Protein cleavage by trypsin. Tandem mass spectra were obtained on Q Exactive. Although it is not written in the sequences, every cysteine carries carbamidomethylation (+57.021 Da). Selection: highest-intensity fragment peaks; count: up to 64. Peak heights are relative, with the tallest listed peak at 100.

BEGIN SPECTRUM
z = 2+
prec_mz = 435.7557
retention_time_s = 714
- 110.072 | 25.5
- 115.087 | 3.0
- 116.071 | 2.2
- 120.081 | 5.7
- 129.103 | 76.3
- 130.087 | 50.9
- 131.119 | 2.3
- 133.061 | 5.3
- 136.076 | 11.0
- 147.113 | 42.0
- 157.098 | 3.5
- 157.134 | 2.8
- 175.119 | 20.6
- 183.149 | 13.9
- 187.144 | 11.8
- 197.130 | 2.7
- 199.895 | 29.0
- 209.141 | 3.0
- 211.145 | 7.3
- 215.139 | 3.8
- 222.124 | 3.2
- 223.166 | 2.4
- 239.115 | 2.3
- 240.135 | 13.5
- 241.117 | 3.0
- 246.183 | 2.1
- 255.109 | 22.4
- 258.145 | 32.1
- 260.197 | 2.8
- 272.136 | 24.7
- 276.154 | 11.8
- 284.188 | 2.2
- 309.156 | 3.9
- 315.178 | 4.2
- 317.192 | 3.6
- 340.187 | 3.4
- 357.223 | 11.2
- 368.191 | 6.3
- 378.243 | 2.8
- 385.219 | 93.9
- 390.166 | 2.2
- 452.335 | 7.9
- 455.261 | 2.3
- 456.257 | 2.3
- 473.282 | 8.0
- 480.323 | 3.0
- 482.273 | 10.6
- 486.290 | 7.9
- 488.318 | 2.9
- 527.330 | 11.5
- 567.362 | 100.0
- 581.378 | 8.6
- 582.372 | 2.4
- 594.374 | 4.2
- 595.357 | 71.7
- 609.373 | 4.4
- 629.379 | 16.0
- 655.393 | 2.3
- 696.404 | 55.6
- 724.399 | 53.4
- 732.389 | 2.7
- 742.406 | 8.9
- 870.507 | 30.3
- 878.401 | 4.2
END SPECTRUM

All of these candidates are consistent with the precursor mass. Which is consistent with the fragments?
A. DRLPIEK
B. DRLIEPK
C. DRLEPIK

Answer: A (DRLPIEK).

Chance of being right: 99%
Identified fragments:
129.103	y1-H2O
130.087	y1-NH3
147.113	y1
183.149	int LP-CO
211.145	int LP
255.109	b2-NH3
258.145	y2-H2O
272.136	b2
276.154	y2
340.187	int PIE
357.223	a3
368.191	b3-NH3
378.243	y6++
385.219	b3
482.273	b4
486.290	y4
567.362	a5
595.357	b5
696.404	a6
724.399	b6
870.507	precursor